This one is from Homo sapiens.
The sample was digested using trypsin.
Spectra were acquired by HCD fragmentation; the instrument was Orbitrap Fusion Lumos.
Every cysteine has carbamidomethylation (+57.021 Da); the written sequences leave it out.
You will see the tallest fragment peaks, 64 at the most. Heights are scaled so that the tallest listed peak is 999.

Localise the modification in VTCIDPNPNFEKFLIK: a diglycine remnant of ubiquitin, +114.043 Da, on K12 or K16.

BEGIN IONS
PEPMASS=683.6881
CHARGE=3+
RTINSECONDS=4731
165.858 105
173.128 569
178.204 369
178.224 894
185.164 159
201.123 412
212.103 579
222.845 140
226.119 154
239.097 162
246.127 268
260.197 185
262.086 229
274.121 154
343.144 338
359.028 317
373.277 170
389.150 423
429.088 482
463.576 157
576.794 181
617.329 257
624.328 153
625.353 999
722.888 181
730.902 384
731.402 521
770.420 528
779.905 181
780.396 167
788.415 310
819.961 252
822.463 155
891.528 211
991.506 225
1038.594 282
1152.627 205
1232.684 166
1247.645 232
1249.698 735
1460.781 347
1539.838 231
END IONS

The fragment evidence, y2 at 260.197 and y3 at 373.277, agrees with K12 but not with K16. The site is K12, and the peptide is written VTCIDPNPNFEK(gg)FLIK.

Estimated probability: 98%
Peak annotations:
  173.128 a2
  201.123 b2
  212.103 int PN
  246.127 int CI-CO
  260.197 y2
  262.086 int TC
  274.121 int CI
  343.144 b3-H2O
  373.277 y3
  389.150 int CID
  625.353 y9(2+)
  730.902 y11(2+)
  731.402 y11(2+) 13C
  779.905 y12-NH3(2+)
  788.415 y12(2+)
  891.528 y6
  1038.594 y7
  1152.627 y8
  1232.684 y9-NH3
  1249.698 y9
  1460.781 y11